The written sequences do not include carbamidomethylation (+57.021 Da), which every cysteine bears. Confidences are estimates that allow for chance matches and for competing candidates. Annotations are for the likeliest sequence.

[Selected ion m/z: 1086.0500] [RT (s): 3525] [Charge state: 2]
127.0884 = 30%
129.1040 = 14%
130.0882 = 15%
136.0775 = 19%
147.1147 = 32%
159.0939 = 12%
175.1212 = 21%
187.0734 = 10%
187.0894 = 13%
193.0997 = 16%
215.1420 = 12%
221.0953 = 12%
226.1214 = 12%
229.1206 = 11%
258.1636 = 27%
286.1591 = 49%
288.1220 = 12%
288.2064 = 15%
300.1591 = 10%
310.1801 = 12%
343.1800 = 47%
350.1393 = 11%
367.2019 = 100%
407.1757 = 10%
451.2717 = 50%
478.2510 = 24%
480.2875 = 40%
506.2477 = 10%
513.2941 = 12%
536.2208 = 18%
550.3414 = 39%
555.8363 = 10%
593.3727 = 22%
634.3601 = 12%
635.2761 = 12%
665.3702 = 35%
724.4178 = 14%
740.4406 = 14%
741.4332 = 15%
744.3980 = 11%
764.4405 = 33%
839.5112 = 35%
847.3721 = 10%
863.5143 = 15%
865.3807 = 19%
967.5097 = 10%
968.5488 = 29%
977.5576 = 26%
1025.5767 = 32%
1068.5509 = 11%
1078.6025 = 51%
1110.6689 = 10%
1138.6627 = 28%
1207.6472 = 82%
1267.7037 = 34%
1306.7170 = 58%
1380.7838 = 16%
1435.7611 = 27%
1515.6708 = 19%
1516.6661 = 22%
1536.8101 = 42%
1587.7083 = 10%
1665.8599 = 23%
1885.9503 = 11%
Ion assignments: 175.1212: y(1) | 288.2064: y(2) | 451.2717: y(3) | 550.3414: y(4) | 665.3702: y(5) | 764.4405: y(6) | 863.5143: y(7) | 977.5576: y(8) | 1078.6025: y(9) | 1207.6472: y(10) | 1306.7170: y(11) | 1435.7611: y(12) | 1536.8101: y(13) | 1665.8599: y(14) | 1885.9503: y(16) | 286.1591: b(2) | 343.1800: b(3) | 506.2477: b(4) | 865.3807: b(7) | 847.3721: b(7)-18 | 258.1636: a(2) | 478.2510: a(4) | 193.0997: int(GY-28) | 221.0953: int(GY) | 229.1206: int(EV) | 350.1393: int(GYE) | 407.1757: int(WGY) | 536.2208: int(WGYE) | 136.0775: imm Y | 159.0939: imm W
Leading candidate: VWGYETEVETNVVDVYIR (99%)
Mods: none
Elemental formula: C99H147N23O32
Share of listed intensity explained: 54%
Bond coverage: 16 of 17
Observed mass: 2170.085 Da
Stretches of unproven order: V1-W2
Further peaks fit a co-eluting peptide: ILRDELVEGIELTGEAGDDCTQDMLIGYK [z=3] - 147.1147: y(1) | 310.1801: y(2) | 367.2019: y(3) | 480.2875: y(4) | 593.3727: y(5) | 724.4178: y(6) | 740.4406: b(6) | 839.5112: b(7) | 967.5097: y(8) | 968.5488: b(8) | 1025.5767: b(9) | 1068.5509: y(9) | 1138.6627: b(10) | 1267.7037: b(11) | 1380.7838: b(12) | 1515.6708: y(13)

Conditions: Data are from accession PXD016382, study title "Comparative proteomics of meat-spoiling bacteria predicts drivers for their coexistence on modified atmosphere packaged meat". Sample details: material: bacterial cells; medium: meat simulation medium; time: exponential growth phase. The peptides result from digestion with trypsin. Instrument = Q Exactive HF-X; fragmentation = HCD.